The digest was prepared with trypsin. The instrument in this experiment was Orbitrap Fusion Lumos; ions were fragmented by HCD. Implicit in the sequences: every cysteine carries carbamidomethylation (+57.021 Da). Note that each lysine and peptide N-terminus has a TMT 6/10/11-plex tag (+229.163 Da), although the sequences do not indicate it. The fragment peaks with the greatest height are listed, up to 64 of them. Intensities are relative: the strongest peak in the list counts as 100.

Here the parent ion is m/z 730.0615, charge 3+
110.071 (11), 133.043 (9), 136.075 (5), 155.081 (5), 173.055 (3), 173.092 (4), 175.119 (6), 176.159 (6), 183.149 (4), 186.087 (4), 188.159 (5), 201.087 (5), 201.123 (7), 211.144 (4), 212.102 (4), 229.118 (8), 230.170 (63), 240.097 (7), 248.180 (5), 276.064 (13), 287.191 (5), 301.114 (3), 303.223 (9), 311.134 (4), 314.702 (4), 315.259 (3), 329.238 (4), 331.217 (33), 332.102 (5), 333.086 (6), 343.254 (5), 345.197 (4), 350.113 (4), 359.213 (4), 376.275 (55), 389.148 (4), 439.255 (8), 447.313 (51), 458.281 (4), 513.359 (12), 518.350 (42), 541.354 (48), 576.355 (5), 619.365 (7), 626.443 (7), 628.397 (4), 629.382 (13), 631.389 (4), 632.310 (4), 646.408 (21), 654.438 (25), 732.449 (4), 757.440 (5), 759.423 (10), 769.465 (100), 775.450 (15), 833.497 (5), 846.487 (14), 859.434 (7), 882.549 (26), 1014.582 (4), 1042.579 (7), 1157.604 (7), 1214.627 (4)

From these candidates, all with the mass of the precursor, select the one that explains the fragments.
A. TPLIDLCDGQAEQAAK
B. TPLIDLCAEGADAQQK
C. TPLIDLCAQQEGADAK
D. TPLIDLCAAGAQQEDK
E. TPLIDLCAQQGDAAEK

Answer: A, TPLIDLCDGQAEQAAK. Matched b and y ions by option: 14 for A, 7 for B, 8 for C, 7 for D and 8 for E.

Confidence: 99%
Peak assignments: [(769.465, "b5"), (230.170, "intact tag"), (376.275, "y1"), (447.313, "y2"), (541.354, "b3"), (518.350, "y3"), (331.217, "b1"), (882.549, "b6"), (654.438, "b4"), (646.408, "y4"), (775.450, "y5"), (846.487, "y6"), (276.064, "internal CD"), (629.382, "y4-NH3"), (513.359, "a3"), (133.043, "immonium C(cam)"), (303.223, "a1"), (439.255, "internal PLID"), (229.118, "internal ID"), (626.443, "a4"), (201.123, "internal ID-CO"), (1042.579, "b7"), (1157.604, "b8"), (333.086, "internal CDG"), (757.440, "y5-H2O"), (201.087, "internal AE"), (389.148, "internal DLC"), (183.149, "internal PL-CO"), (1214.627, "b9"), (186.087, "internal GQ"), (211.144, "internal PL"), (628.397, "y4-H2O"), (1014.582, "a7"), (173.092, "internal AE-CO"), (301.114, "internal DGQ"), (173.055, "internal DG")]